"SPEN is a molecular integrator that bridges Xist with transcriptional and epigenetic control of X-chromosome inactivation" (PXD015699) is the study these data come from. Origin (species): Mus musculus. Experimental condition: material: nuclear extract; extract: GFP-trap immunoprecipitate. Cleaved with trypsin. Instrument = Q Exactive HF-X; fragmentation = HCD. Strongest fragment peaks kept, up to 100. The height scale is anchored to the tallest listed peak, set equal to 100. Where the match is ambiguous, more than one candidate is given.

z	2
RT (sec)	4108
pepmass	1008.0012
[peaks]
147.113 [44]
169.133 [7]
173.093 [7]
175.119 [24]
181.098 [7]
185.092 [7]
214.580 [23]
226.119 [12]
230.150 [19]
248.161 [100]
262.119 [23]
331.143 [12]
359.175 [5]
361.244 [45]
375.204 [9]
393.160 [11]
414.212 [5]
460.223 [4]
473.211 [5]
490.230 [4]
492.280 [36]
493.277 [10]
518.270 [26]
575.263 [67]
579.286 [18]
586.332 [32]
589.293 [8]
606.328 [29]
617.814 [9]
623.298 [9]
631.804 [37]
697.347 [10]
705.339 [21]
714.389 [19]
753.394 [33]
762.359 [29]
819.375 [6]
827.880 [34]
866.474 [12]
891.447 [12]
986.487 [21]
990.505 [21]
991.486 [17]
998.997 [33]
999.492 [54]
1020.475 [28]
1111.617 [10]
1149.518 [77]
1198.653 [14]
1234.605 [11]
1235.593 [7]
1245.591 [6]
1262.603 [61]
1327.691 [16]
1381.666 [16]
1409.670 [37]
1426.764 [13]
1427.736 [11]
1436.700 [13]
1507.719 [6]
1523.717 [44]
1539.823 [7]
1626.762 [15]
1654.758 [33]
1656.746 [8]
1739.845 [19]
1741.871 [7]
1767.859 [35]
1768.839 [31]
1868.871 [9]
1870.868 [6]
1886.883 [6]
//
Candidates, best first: {"TAYRSPNTEEIFNMLTK": "99%"}
PTMs: none
Molecular formula: C88H139N23O29S
Theoretical neutral mass: 2013.9830 Da
Precursor error: +2.4 ppm
Cleavages seen: 10 of 16
Observed mass: 2013.988 Da
Residues the ladder does not order: T1-A2, Y3-S5, P6-E9
Assignments: 147.113 (y1); 173.093 (b2); 185.092 (int(SP)); 230.150 (y2-H2O); 248.161 (y2); 262.119 (int(FN)); 359.175 (int(NML)); 361.244 (y3); 375.204 (int(IFN)); 393.160 (int(FNM)); 460.223 (int(NMLT)); 575.263 (b10++); 579.286 (b5); 606.328 (y5); 631.804 (b11++); 705.339 (b12++); 753.394 (y6); 762.359 (b13++); 819.375 (b14-NH3++); 827.880 (b14++); 866.474 (y7); 998.997 (parent-H2O++); 999.492 (parent-NH3++); 1020.475 (b9); 1149.518 (b10); 1234.605 (a11); 1262.603 (b11); 1409.670 (b12); 1436.700 (y12); 1523.717 (b13); 1626.762 (a14); 1654.758 (b14); 1868.871 (b16)